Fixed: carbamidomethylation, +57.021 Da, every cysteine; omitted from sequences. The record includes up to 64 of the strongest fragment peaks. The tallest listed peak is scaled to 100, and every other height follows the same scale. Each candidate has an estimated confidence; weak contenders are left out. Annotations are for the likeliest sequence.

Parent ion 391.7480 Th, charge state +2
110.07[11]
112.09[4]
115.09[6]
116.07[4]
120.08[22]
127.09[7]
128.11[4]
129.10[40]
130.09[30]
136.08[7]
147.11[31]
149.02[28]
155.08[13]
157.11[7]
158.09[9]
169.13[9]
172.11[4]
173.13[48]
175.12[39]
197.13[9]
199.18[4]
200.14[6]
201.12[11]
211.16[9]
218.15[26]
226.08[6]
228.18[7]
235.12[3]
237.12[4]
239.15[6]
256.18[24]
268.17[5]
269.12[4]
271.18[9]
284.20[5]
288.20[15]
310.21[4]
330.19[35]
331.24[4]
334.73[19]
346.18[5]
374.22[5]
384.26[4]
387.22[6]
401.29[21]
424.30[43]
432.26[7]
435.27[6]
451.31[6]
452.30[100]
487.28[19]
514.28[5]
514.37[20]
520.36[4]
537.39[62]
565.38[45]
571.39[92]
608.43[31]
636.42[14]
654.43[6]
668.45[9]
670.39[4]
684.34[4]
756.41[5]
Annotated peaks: {"y1 +R": 175.12, "y2 +L": 288.20, "y3 +L": 401.29, "y4 +L": 514.37, "y5 +G": 571.39, "y6 +P": 668.45, "y6^2": 334.73, "b4": 269.12, "y1-H2O": 157.11, "y1-NH3": 158.09, "y2-NH3": 271.18, "y3-NH3": 384.26, "int PGL": 268.17, "int GLL": 284.20, "imm(R-NH3)": 112.09}
Rank 1: GGPGLLLR
Posterior probability: 0.99
Modifications: none
Precursor error: +0.5 ppm
Intensity explained: 25%
Protein: Long-chain-fatty-acid--CoA ligase FadD15 (fadD15, O53521)
Protein positions: 317-324
Protein's organism: Mycobacterium tuberculosis
Residues whose order the peaks leave open: none
Further peaks fit a co-eluting peptide: RVPVIAK, 2+, precursor 391.77. Ions: y1 147.11, y2 218.15, b2 256.18, y3 331.24, b4 452.30, b5 565.38, b6 636.42

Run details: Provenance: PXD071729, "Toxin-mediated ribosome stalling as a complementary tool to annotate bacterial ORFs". Sample species: Mycobacterium tuberculosis H37Rv. Proteolysis was carried out with trypsin. MS/MS acquired on Orbitrap Eclipse.